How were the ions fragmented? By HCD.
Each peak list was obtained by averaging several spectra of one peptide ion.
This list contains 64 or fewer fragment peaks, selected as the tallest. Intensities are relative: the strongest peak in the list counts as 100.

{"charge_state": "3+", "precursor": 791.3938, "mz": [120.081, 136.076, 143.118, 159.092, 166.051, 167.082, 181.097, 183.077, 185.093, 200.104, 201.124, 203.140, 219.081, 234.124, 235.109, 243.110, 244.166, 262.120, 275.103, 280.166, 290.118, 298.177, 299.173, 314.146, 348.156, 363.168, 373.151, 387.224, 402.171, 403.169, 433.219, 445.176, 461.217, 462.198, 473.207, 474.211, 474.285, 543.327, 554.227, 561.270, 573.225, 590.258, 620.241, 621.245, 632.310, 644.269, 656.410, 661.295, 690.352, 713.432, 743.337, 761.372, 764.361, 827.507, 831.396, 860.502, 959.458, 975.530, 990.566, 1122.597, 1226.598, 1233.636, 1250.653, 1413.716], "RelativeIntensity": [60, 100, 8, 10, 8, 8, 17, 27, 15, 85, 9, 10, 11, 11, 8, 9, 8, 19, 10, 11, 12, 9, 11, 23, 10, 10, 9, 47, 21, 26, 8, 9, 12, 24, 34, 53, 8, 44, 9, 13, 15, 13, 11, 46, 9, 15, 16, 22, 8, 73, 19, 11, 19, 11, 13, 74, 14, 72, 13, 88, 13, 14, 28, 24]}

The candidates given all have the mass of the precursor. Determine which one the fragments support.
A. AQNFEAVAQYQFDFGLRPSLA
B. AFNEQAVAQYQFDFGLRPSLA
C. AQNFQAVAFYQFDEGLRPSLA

Option: A; peptide: AQNFEAVAQYQFDFGLRPSLA.

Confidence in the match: 99%
Marked peaks: {"F immonium": 120.081, "Y immonium": 136.076, "PS-H2O internal": 167.082, "b2-NH3": 183.077, "PS internal": 185.093, "b2": 200.104, "SL internal": 201.124, "y2": 203.140, "NF-CO internal": 234.124, "QN internal": 243.110, "NF internal": 262.120, "PSL-H2O internal": 280.166, "PSL internal": 298.177, "VAQ internal": 299.173, "b3": 314.146, "FEA internal": 348.156, "AQY internal": 363.168, "y4": 387.224, "a4": 433.219, "b4": 461.217, "NFEA internal": 462.198, "FGLR internal": 474.285, "y5": 543.327, "YQFD internal": 554.227, "b5": 590.258, "b6-NH3": 644.269, "y6": 656.410, "b6": 661.295, "y7": 713.432, "b7-NH3": 743.337, "b8": 831.396, "y8": 860.502, "b9": 959.458, "y9": 975.530, "y10": 1122.597, "y11-NH3": 1233.636, "y11": 1250.653, "y12": 1413.716}